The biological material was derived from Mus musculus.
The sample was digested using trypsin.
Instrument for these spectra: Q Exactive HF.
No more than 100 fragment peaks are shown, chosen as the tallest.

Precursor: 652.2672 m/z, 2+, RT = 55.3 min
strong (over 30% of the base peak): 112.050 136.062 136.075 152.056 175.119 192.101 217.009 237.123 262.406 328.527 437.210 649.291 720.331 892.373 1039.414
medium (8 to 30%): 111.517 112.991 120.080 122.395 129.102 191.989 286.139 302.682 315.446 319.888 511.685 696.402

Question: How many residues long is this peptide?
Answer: It has 11 residues.

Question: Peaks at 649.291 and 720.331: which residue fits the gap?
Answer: A difference of 71.040 is observed; it matches alanine (A), residue mass 71.037.

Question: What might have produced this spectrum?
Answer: YTM[+15.9949]GDAPDFDR (firm, 99%)

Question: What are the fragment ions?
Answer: 175.119 y1+ +R | 437.210 y3+ +FD | 649.291 y5+ +PD | 720.331 y6+ +A | 892.373 y8+ +GD | 1039.414 y9+ +M[+15.9949] | 511.685 y9-NH3++ | 237.123 a2+ | 120.080 imm F | 136.075 imm Y

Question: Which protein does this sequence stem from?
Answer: Glutathione S-transferase Mu 1 (Gstm1, P10649), residues 33 to 43; it is shared, with other genes numbering 1.

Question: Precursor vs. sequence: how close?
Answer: That is an error of +0.9 ppm, since the calculated m/z is 652.2666.